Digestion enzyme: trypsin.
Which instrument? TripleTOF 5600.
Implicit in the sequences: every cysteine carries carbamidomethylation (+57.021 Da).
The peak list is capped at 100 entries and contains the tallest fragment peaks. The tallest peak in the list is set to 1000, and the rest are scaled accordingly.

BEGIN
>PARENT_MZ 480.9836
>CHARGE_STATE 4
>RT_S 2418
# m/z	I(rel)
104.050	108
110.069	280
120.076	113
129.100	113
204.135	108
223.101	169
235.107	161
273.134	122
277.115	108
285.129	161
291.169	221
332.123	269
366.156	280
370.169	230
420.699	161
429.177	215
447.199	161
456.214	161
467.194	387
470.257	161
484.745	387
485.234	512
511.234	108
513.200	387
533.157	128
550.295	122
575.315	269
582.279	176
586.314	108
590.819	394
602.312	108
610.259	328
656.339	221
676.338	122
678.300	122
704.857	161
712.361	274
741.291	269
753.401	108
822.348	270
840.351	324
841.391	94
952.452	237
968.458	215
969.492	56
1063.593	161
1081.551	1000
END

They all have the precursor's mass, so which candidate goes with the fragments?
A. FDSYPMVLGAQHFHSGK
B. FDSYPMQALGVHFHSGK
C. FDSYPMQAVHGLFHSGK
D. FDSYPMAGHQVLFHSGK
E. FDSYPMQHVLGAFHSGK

Answer A: FDSYPMVLGAQHFHSGK. Matched b and y ions stand at 13 for A, 9 for B, 8 for C, 8 for D and 8 for E.

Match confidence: 99%
Annotated peaks:
immonium M	104.050
immonium H	110.069
y2	204.135
a2	235.107
y3	291.169
b3-H2O	332.123
y9(2+)	484.745
b4	513.200
y11(2+)	590.819
b5	610.259
y12(2+)	656.339
y13(2+)	704.857
y6	712.361
b6	741.291
b7-H2O	822.348
b7	840.351
y9	968.458
y10	1081.551